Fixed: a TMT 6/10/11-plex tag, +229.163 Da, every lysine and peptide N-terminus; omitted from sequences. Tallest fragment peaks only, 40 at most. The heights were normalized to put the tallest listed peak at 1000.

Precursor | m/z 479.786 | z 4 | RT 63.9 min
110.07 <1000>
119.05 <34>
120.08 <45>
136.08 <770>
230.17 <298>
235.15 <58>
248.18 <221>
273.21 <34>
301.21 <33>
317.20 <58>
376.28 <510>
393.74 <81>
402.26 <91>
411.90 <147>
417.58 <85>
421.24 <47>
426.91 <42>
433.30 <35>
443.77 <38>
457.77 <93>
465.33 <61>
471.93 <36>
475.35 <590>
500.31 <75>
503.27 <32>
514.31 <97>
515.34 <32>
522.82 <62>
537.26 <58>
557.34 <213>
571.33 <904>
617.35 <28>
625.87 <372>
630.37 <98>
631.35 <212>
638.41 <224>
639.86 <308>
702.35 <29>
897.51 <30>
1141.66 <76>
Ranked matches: {"ATLDRQLNHYVK": "99%"}
PTMs: only the fixed ones | Molecular formula: C80[13C]8H144N22[15N]2O23 | Calculated monoisotopic mass: 1915.1045 Da | Explained intensity: 76% | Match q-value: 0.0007 | Species: Homo sapiens | Precursor neutral mass: 1915.115 Da | Cleavage: one end was not made by the enzyme | Residues whose order the peaks leave open: none
Labelled peaks:
- imm. H, 110.07
- imm. Y, 136.08
- cleaved tag, 230.17
- a1, 273.21
- b1, 301.21
- y1, 376.28
- b5++, 393.74
- b2, 402.26
- b9+++, 426.91
- b6++, 457.77
- y2, 475.35
- b7++, 514.31
- b3, 515.34
- b8++, 571.33
- b4, 630.37
- b9-NH3++, 631.35
- y3, 638.41
- b9++, 639.86
- b6-NH3, 897.51
- b8, 1141.66

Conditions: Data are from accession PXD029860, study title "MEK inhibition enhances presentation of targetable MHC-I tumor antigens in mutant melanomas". The sample comes from Homo sapiens. Conditions of this sample: strain: SK-MEL-28; material: melanoma cells. Digestion of the proteins employed trypsin. Data were collected with HCD fragmentation on Orbitrap Exploris 480.